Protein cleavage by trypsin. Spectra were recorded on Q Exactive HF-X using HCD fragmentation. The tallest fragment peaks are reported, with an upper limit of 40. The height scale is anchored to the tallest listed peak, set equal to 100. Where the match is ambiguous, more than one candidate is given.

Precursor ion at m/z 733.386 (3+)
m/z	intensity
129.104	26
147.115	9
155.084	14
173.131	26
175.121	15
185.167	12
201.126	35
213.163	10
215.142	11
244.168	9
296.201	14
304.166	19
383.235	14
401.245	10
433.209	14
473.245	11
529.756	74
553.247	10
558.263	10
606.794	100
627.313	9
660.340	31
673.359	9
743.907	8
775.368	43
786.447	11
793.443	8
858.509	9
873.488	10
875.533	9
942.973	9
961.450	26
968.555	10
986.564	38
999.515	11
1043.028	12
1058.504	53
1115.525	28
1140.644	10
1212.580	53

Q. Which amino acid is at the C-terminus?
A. Residue: arginine (R).

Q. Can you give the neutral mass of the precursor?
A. 2197.136 Da; that is (m/z − 1.00728) times 3.

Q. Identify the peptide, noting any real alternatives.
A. ISLSIKDTQPGPWDNIEER
Match confidence: 0.99

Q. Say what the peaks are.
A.
  155.084 int PG
  173.131 a2
  175.121 y1
  201.126 b2
  296.201 b3-H2O
  304.166 y2
  383.235 b4-H2O
  401.245 b4
  433.209 y3
  473.245 int KDTQ
  529.756 y8²⁺
  553.247 int PGPWD
  558.263 y9²⁺
  606.794 y10²⁺
  660.340 y5
  775.368 y6
  858.509 b8
  942.973 y16²⁺
  961.450 y7
  968.555 b9-H2O
  986.564 b9
  999.515 y17²⁺
  1043.028 y18²⁺
  1058.504 y8
  1115.525 y9
  1140.644 b11
  1212.580 y10